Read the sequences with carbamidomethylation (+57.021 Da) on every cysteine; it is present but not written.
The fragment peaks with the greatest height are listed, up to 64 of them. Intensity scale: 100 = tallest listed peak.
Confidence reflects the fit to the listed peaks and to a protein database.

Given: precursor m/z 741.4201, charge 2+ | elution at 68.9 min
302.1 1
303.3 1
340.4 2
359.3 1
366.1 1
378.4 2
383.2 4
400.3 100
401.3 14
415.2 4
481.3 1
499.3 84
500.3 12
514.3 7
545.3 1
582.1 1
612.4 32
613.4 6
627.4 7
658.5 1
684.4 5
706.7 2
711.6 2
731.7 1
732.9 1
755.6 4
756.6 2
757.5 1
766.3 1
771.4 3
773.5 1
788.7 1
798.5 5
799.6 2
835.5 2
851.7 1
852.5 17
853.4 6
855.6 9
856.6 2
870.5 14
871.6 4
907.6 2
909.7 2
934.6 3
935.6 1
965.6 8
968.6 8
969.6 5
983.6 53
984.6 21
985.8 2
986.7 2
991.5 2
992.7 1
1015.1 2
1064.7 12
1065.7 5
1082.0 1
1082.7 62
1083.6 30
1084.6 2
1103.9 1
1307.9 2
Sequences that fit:
1. DADLVIGSVLVPGAR	99%
Precursor error: +0.5 ppm; Matched intensity: 90%; Cleavages seen: 8 of 14; Organism: Cutibacterium granulosum; Neutral mass: 1480.826 Da; Order not shown by the fragments: D1-L4, P12-R15
Assignments:
ion	m/z
y4	400.3
y5	499.3
y6	612.4
y7	711.6
y8	798.5
y9	855.6
y10	968.6
b4	415.2
b5	514.3
b6	627.4
b7	684.4
b8	771.4
b9	870.5
b10	983.6
b11	1082.7
y4-NH3	383.2
b9-H2O	852.5
b10-H2O	965.6
b11-H2O	1064.7
y4 iso1	401.3
y5 iso1	500.3
y6 iso1	613.4
y8 iso1	799.6
b9-H2O iso1	853.4
y9 iso1	856.6
b9 iso1	871.6
y10 iso1	969.6
b10 iso1	984.6
b11 iso1	1083.6

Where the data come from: Source species: Cutibacterium granulosum DSM 20700. Proteins were proteolysed with trypsin. Data were collected with CID fragmentation on Orbitrap Fusion Lumos. The fragment scans are low resolution (about ±0.5 m/z).